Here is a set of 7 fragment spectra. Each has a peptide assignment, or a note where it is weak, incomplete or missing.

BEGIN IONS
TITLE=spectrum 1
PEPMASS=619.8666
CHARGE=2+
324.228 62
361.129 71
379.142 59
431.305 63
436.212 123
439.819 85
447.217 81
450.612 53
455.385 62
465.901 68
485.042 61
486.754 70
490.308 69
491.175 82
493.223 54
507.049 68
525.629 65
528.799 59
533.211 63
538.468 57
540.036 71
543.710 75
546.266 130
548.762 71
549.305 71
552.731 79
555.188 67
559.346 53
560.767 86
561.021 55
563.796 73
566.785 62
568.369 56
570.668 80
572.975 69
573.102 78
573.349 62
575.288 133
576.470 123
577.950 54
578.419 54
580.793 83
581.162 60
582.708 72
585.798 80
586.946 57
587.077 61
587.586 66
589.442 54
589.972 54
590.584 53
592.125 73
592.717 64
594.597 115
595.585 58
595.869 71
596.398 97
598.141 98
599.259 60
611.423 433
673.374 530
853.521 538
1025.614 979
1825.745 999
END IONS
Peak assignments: 611.423 is y5, 853.521 is y8 +GAN, 1025.614 is y10 +TA, 324.228 is internal PIL
Top candidate: NVTAGANPILLR, 90%

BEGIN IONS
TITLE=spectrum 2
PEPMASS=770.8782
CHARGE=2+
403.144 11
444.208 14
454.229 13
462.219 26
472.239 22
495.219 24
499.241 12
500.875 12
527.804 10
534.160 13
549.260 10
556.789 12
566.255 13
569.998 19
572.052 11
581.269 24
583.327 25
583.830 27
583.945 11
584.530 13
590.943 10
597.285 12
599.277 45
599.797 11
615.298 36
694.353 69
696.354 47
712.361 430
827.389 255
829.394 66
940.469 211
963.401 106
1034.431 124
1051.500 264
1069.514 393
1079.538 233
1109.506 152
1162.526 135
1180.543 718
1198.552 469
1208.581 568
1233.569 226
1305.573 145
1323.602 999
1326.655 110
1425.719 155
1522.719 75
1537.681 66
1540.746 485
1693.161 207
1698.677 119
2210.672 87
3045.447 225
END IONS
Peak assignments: 462.219 is y4, 599.277 is y5 +H, 712.361 is y6 +L, 827.389 is y7 +D, 940.469 is y8 +L, 1069.514 is y9 +E, 1198.552 is y10 +E, 1326.655 is y11 +K, 1425.719 is y12 +V, 472.239 is b4, 829.394 is b7 +ELD, 1079.538 is b9 +LH, 1208.581 is b10 +E, 1323.602 is b11 +D, 444.208 is y4-H2O, 581.269 is y5-H2O, 694.353 is y6-H2O, 1051.500 is y9-H2O, 1180.543 is y10-H2O, 454.229 is b4-H2O, 696.354 is b6-H2O, 1540.746 is prec, 495.219 is internal DLHE
Top candidate: DVKEELDLHEDAK, 50%; DVKEEIDLHEDAK, 50%
I/L variants: identical fragment masses.

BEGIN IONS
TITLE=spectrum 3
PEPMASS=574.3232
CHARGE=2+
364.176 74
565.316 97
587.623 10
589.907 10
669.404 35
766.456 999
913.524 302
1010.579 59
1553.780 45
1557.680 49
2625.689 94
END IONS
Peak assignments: 669.404 is y7, 766.456 is y8 +P, 913.524 is y9 +F, 1010.579 is y10 +P, 364.176 is b3-H2O, 565.316 is prec-H2O++
Top candidate: HPFPGPGLGIR, 90%

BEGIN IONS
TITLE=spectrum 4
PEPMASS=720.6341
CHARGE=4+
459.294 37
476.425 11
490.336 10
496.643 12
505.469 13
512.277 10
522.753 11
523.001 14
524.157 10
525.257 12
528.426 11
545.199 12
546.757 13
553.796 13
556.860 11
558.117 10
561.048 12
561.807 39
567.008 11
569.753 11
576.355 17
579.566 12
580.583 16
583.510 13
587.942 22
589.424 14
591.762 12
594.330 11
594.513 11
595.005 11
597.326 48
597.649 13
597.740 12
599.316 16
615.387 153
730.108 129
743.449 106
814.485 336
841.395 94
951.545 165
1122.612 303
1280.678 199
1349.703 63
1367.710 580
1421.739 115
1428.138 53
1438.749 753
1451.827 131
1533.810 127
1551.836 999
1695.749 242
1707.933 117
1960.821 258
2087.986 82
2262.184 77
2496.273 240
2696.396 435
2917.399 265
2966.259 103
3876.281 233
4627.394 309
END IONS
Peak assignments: 459.294 is y5, 615.387 is y7 +GV, 743.449 is y8 +Q, 814.485 is y9 +A, 951.545 is y10 +H, 1122.612 is y12 +GN, 561.807 is y12++, 597.326 is y13++ +A, 1280.678 is y14 +S, 1367.710 is y15 +S, 1438.749 is y16 +A, 1551.836 is y17 +I, 1707.933 is y19 +GV, 1349.703 is y15-H2O, 1533.810 is y17-H2O, 2262.184 is y24-NH3, 841.395 is b8-H2O
Top candidate: IASLTDEEKANGVIASSAGNHAQGVALGAK, 90%

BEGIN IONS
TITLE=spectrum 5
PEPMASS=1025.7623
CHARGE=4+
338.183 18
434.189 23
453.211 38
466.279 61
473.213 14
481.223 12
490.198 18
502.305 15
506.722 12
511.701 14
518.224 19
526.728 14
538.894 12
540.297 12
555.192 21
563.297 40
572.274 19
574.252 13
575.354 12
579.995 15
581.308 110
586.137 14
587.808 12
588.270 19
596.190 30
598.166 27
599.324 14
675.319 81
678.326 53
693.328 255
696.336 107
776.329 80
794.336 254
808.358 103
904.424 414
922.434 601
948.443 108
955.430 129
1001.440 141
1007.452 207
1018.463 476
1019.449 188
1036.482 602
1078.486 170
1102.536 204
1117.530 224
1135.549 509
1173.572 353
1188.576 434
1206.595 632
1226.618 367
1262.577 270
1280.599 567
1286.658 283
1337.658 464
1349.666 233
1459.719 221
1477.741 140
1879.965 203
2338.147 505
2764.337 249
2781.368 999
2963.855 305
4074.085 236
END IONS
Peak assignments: 466.279 is y3 +RYK, 581.308 is y4 +D, 696.336 is y5 +D, 922.434 is y7 +PE, 1036.482 is y8 +N, 1135.549 is y9 +V, 1206.595 is y10 +A, 1477.741 is y13 +TGI, 502.305 is b4, 948.443 is b8, 1337.658 is b11 +FLE, 1879.965 is b16, 2338.147 is b20, 2781.368 is b25, 563.297 is y4-H2O, 678.326 is y5-H2O, 808.358 is y6-NH3, 904.424 is y7-H2O, 453.211 is y7-NH3++, 1018.463 is y8-H2O, 1019.449 is y8-NH3, 1117.530 is y9-H2O, 1188.576 is y10-H2O, 1459.719 is y13-H2O, 1102.536 is y20-NH3++, 599.324 is b5-H2O, 1078.486 is b9-NH3, 2764.337 is b25-NH3, 776.329 is internal PEDDRY
Top candidate: YPLKDSEDFLEIATTRPETMIGDTGIAVNPEDDRYK, 90%

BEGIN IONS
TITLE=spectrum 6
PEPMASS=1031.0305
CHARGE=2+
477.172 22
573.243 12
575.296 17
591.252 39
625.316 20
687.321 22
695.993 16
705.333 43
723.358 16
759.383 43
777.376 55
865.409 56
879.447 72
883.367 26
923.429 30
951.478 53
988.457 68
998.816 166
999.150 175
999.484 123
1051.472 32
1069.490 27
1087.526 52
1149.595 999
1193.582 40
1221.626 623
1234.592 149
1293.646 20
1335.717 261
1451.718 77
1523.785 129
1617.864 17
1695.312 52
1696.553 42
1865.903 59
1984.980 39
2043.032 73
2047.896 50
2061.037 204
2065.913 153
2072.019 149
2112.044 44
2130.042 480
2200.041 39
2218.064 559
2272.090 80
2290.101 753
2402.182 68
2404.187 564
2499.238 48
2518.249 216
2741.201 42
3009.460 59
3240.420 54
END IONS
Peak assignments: 759.383 is y7, 988.457 is y9 +ND, 1087.526 is y10 +V, 1234.592 is y11 +F, 2061.037 is prec
Top candidate: ELASLAEIFVNDAFGTAHR, 60%; other, 40%

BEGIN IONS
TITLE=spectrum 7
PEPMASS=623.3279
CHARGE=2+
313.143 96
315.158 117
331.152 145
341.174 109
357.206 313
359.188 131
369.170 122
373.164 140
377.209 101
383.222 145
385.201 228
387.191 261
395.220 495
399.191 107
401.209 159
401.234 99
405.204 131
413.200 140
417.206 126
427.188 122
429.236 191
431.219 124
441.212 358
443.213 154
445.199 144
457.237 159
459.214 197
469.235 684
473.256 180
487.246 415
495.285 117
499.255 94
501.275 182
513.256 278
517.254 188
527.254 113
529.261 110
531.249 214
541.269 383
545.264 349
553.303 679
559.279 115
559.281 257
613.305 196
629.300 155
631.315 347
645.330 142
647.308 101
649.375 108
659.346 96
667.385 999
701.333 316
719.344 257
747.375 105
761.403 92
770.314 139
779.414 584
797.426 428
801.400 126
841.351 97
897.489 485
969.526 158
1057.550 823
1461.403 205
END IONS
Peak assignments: 659.346 is y6, 1057.550 is y10, 387.191 is b4, 701.333 is b8, 369.170 is b4-H2O
Top candidate: TSPTLSGGELQR, 45%; other, 55%

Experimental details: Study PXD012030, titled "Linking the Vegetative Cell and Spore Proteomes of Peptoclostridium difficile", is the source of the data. Source species: Clostridioides difficile 630. Sample details: strain: 630; method: 15N metabolic labelling; ZIC-HILIC fractionation; nanoLC FT-ICR MS/MS. Protein digestion was performed with trypsin.